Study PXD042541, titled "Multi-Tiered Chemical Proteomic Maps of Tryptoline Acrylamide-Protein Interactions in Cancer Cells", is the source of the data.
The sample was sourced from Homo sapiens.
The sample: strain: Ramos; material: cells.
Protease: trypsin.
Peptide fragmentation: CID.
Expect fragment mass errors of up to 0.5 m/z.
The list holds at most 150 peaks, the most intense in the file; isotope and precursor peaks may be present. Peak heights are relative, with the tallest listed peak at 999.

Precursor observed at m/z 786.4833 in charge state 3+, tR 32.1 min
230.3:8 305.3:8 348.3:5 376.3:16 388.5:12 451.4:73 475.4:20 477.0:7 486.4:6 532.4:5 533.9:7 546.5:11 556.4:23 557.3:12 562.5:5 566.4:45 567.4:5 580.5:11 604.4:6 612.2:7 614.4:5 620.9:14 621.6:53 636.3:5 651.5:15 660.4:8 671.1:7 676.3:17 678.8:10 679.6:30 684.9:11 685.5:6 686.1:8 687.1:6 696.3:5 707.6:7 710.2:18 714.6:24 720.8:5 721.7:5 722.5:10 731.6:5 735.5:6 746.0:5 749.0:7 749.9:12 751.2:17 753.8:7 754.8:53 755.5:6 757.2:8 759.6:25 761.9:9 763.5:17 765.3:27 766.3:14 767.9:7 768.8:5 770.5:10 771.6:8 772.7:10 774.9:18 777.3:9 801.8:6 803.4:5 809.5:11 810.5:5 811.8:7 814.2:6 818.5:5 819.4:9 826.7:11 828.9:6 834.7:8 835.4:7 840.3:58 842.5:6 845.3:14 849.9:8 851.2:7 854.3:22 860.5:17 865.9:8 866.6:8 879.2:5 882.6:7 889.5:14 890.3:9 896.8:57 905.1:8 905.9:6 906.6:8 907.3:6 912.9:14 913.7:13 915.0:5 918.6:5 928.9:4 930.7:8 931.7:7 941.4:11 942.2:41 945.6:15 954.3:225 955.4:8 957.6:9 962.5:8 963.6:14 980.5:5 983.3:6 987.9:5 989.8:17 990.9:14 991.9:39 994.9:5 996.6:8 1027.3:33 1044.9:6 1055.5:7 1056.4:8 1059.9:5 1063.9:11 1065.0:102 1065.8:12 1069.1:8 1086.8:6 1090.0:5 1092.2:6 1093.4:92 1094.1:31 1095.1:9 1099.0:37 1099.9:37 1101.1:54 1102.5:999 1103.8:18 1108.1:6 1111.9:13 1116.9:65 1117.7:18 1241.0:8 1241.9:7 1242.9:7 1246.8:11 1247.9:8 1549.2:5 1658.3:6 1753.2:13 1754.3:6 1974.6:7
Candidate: K(tmtpro)LNVTEQEK(tmtpro)IDK(tmtpro)
Match probability: 80%
Other contenders: (tmtpro)-KLNVTEQEK(tmtpro)IDK(tmtpro) (prob. 20%)
The doubt is over which residue is modified.
Organism: Homo sapiens | Precursor neutral mass: 2356.428 Da
Explained peaks (top candidate):
y1	451.4
y2	566.4
y3	679.6
y4++	556.4
b4	759.6
b9++	840.3
b10++	896.8
b11++ or y11-H2O++	954.3
y2 isotope	567.4